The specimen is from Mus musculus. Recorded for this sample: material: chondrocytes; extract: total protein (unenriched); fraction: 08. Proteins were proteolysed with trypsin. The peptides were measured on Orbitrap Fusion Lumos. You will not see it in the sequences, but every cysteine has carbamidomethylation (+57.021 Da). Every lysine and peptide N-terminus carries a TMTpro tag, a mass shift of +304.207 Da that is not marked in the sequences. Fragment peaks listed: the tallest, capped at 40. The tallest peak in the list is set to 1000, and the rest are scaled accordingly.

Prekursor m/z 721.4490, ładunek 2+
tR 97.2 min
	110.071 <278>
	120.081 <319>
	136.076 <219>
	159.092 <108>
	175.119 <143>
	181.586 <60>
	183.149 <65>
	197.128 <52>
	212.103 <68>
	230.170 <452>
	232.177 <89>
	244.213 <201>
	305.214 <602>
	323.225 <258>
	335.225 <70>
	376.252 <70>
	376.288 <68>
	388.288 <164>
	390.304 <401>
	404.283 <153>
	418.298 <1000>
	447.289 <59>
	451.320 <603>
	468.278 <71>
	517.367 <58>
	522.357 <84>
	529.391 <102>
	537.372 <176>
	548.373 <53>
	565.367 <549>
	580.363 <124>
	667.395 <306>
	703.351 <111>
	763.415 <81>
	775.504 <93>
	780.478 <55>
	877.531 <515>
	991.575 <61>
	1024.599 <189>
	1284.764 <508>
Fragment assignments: 451.320 = y1+ +K; 580.363 = y2+ +E; 667.395 = y3+ +S; 780.478 = y4+ +L; 877.531 = y5+ +P; 1024.599 = y6+ +F; 418.298 = b1+ +L; 565.367 = b2+ +F; 775.504 = b4+ +PL; 991.575 = b6+ +SE; 390.304 = a1+; 537.372 = a2+; 120.081 = imm(F); 305.214 = cleaved tag
Hits: {"LFPLSEK": "near certain, 99%"}
Formula: C56[13C]14H114N10[15N]4O17
Calculated mass: 1440.8837 Da
Error: -0.2 ppm
Taxon: Mus musculus
Measured neutral mass: 1440.883 Da